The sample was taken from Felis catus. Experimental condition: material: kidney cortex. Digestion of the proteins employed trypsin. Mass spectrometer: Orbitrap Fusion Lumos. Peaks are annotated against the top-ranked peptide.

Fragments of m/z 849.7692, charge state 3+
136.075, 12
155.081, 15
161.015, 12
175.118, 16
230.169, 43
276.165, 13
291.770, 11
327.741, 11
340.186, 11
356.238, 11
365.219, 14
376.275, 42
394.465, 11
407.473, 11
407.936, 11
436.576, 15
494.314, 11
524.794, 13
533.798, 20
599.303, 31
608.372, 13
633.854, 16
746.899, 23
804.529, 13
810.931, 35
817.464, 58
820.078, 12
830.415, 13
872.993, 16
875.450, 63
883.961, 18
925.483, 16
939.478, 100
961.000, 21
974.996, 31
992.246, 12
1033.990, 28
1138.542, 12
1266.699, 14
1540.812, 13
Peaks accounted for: 939.478 (b14++), 875.450 (b13++), 230.169 (whole tag), 810.931 (b12++), 599.303 (y6), 974.996 (b15++), 746.899 (b11++), 633.854 (b9++), 1266.699 (b9), 365.219 (int(PGPL)), 340.186 (int(LPE))
Best hit: [TMT6plex]-ENQDRPLALPEQEQAPGPLES (strong)
Mods: a TMT 6/10/11-plex tag on the N-terminus; Formula: C106[13C]4H176N29[15N]O39; Explained intensity: 44%; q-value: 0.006; Protein's organism: Felis catus; Observed mass: 2546.286 Da; Residues whose order the peaks leave open: E1-L9, P10-E11, P16-S21